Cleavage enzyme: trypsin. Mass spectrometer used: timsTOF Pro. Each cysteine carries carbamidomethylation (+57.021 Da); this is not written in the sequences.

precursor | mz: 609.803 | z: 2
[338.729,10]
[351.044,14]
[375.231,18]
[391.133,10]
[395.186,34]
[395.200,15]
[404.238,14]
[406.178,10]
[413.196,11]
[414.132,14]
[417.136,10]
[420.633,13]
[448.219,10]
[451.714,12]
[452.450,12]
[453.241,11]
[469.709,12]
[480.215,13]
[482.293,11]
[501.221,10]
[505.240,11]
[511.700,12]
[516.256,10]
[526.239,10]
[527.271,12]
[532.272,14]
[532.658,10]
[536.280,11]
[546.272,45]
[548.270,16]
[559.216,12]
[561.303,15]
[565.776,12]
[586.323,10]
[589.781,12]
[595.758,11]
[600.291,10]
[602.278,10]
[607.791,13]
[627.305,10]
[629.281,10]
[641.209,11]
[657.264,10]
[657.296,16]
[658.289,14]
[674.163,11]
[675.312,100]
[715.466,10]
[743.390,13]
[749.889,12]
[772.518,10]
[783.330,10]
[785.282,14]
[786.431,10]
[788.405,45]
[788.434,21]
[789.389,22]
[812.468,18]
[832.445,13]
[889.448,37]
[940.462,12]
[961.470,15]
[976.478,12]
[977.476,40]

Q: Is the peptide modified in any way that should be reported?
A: No.

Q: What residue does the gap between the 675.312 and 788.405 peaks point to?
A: The step is 113.093; leucine or isoleucine (L/I) has residue mass 113.084 and matches it.

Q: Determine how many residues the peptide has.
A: Its length is 10 residues.

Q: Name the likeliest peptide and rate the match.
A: ELSTIEFSHR, 99%

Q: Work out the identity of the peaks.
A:
y4	546.272
y5	675.312
y6	788.405
y7	889.448
y8	976.478
y5-H2O	657.296
y5-NH3	658.289
y9-H2O²⁺	536.280
b4-H2O	413.196

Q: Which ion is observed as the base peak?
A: mz=675.312; ion=y5; description=the last 5 residues (EFSHR), charge 1+

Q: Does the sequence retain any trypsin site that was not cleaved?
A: There are none.

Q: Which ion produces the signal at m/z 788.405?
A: The signal at m/z 788.405 corresponds to y6, namely the last 6 residues (IEFSHR), charge 1+.

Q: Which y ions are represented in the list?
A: y4, y5, y6, y7 and y8.